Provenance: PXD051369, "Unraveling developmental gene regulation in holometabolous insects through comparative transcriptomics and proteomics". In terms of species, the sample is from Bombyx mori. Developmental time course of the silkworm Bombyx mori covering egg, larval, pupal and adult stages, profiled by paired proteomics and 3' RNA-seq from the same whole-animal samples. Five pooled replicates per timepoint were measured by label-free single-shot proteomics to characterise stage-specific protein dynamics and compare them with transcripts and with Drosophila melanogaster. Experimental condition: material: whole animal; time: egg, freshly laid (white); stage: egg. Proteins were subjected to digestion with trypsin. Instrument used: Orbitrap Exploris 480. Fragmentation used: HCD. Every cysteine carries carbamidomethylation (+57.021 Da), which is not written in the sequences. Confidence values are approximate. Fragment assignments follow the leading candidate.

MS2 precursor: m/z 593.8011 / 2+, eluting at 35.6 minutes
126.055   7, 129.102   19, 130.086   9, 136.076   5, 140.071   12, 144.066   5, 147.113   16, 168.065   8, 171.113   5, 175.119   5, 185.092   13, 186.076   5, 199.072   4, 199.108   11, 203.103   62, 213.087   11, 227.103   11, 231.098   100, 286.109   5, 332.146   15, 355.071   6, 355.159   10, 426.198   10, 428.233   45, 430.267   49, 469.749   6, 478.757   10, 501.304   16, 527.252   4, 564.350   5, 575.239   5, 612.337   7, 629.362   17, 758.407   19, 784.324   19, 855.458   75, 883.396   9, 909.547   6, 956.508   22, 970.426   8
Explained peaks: 129.10 y1-H2O | 130.09 y1-NH3 | 147.11 y1 | 171.11 internal TP-CO | 185.09 internal PS | 199.11 internal TP | 203.10 a2 | 213.09 b2-H2O | 227.10 internal PE | 231.10 b2 | 332.15 b3 | 355.16 internal PEQ | 426.20 internal PEQA | 428.23 y8²⁺ | 430.27 y4 | 469.75 y9-H2O²⁺ | 478.76 y9²⁺ | 501.30 y5 | 612.34 y6-NH3 | 629.36 y6 | 758.41 y7 | 855.46 y8 | 956.51 y9
Best match: TETPEQAPSVK
Confidence in the match: confident, 99%
Alternatives: none found
Modified residues: none; Formula: C50H83N13O20; Calculated monoisotopic mass: 1185.5877 Da; Order not fixed by the main ion series: T1-E2, P8-V10